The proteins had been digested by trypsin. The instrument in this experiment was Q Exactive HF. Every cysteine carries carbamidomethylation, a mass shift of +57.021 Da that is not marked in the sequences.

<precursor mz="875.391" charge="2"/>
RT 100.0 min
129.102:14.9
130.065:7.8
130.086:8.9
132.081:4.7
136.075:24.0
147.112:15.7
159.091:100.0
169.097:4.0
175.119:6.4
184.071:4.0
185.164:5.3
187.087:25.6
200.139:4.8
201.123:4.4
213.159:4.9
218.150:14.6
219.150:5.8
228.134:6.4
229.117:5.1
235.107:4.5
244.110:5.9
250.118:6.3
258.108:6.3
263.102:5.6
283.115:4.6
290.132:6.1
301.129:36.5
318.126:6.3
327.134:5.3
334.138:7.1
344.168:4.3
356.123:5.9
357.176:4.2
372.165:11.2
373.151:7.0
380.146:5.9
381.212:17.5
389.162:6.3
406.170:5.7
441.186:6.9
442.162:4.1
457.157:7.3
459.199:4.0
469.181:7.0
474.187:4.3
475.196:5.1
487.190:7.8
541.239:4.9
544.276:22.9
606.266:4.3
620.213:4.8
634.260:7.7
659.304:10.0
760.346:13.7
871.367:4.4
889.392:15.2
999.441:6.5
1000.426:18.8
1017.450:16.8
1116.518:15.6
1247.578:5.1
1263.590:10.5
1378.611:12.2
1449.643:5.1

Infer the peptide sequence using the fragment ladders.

The precursor is at m/z 875.391, its charge is 2+, and its neutral mass is 1748.767 Da.

y ions, from the C-terminus, starting at water plus a proton (19.018):
y1 147.112: +128.094 = K
y2 218.150: +71.038 = A
y3 381.212: +163.062 = Y
y4 544.276: +163.064 = Y
y5 659.304: +115.028 = D
y6 760.346: +101.042 = T
y7 889.392: +129.046 = E
y8 1017.450: +128.058 = Q
y9 1116.518: +99.068 = V
y10 1263.590: +147.072 = F
y11 1378.611: +115.021 = D
y12 1449.643: +71.032 = A
Last y ion to MH+: 300.13 = possibly H + Y, or N + W (order not shown)

b series, read from the N-terminus, starting from a proton (1.007):
b? 301.129: +300.122 = possibly H + Y, or N + W (order not shown)
b? 372.165: +71.036 = A
b? 487.190: +115.025 = D
b? 634.260: +147.070 = F

That gives [gap 300.122]ADFVQETDYYAK; these steps do not settle the rest.

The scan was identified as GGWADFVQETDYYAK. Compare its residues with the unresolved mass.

300.122: GGW, 300.122 by calculation
Whole peptide: calculated 1748.768 Da, measured 1748.767.

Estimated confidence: 99%
Labelled peaks:
| m/z | ion |
|---|---|
| 129.10 | y1-H2O |
| 130.09 | y1-NH3 |
| 136.08 | immonium Y |
| 147.11 | y1 |
| 159.09 | immonium W |
| 200.14 | y2-H2O |
| 201.12 | y2-NH3 |
| 218.15 | y2 |
| 228.13 | int. VQ |
| 235.11 | int. YA |
| 258.11 | int. QE |
| 263.10 | int. DF |
| 283.12 | b3-H2O |
| 301.13 | b3 |
| 327.13 | int. YY |
| 334.14 | int. ADF |
| 344.17 | a4 |
| 357.18 | int. VQE |
| 372.17 | b4 |
| 373.15 | int. WAD |
| 380.15 | int. TDY |
| 381.21 | y3 |
| 442.16 | int. DYY |
| 459.20 | a5 |
| 469.18 | b5-H2O |
| 487.19 | b5 |
| 544.28 | y4 |
| 606.27 | a6 |
| 634.26 | b6 |
| 659.30 | y5 |
| 760.35 | y6 |
| 889.39 | y7 |
| 999.44 | y8-H2O |
| 1000.43 | y8-NH3 |
| 1017.45 | y8 |
| 1116.52 | y9 |
| 1263.59 | y10 |
| 1378.61 | y11 |
| 1449.64 | y12 |